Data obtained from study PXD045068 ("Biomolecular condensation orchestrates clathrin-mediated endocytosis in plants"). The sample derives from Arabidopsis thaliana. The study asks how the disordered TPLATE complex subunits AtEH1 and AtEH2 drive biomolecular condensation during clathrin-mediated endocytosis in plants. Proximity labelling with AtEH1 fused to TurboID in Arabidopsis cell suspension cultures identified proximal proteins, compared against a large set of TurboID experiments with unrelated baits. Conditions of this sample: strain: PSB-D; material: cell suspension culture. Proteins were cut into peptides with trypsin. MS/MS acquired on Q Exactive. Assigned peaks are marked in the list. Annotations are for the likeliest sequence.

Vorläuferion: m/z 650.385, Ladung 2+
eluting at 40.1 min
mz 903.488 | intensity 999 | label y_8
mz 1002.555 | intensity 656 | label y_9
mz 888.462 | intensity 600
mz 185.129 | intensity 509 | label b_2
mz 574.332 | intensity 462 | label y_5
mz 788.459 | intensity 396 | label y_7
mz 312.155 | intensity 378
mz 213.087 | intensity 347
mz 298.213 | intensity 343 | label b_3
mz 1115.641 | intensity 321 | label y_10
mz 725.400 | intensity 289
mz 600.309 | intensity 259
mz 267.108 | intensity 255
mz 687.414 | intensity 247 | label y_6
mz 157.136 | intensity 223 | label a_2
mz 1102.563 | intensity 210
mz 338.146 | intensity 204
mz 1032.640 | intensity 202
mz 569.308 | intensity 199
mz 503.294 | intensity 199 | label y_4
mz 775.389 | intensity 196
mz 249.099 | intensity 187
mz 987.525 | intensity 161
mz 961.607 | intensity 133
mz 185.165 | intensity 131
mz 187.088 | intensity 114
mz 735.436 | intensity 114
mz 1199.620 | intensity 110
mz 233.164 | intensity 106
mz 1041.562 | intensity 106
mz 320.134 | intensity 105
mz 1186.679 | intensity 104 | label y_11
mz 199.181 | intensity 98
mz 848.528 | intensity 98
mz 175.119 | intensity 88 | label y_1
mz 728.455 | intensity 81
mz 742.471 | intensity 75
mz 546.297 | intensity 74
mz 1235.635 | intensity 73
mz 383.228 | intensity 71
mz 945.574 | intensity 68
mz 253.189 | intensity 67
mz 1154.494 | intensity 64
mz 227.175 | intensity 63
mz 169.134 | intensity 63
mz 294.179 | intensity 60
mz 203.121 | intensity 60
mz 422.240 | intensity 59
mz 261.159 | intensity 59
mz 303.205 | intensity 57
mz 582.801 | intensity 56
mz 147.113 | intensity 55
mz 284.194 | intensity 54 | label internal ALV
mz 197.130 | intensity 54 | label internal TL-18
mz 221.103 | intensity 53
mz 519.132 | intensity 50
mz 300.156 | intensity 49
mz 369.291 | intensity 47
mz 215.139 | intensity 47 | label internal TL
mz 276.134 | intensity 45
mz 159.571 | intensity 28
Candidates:
1. IALVDTLASQIR, probability 99%
PTMs: none | Molecular formula: C57H102N16O18 | Theoretical neutral mass: 1298.7558 Da | Precursor neutral mass: 1298.755 Da